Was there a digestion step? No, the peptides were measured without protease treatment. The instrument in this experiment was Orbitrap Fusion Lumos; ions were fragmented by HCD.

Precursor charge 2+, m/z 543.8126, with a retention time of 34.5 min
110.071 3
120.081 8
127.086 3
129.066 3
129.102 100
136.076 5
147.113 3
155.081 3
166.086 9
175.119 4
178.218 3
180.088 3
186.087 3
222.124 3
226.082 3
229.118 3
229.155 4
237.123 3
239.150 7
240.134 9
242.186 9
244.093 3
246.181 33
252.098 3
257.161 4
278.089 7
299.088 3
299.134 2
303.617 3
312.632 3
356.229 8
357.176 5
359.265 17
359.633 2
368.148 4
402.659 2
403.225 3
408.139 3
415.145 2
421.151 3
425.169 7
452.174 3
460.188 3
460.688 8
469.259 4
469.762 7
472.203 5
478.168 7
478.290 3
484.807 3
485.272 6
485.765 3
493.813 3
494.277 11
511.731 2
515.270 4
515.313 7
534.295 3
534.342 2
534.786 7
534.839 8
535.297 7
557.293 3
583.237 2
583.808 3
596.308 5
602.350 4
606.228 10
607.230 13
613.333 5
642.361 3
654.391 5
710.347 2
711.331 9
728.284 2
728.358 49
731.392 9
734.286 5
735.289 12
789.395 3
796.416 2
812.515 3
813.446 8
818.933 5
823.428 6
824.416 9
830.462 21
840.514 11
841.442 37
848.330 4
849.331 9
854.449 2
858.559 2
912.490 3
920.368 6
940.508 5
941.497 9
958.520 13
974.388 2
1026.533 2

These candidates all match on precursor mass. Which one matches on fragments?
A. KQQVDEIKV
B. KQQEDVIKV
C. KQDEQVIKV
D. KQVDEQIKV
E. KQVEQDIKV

Option E, KQVEQDIKV.

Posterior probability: 0.99
Peaks accounted for:
y2 +KV: 246.18
y3 +I: 359.27
y5 +QD: 602.35
y6 +E: 731.39
y7 +V: 830.46
y8 +Q: 958.52
b2 +KQ: 257.16
b3 +V: 356.23
b4 +E: 485.27
b5 +Q: 613.33
b6 +D: 728.36
b7 +I: 841.44
y2-NH3: 229.16
y8-H2O: 940.51
y8-NH3: 941.50
b2-H2O: 239.15
b2-NH3: 240.13
b5-NH3: 596.31
b6-H2O: 710.35
b6-NH3: 711.33
b7-H2O: 823.43
b7-NH3: 824.42
a7: 813.45
p-NH3^2+: 535.30
int(QVE): 357.18
int(VEQD): 472.20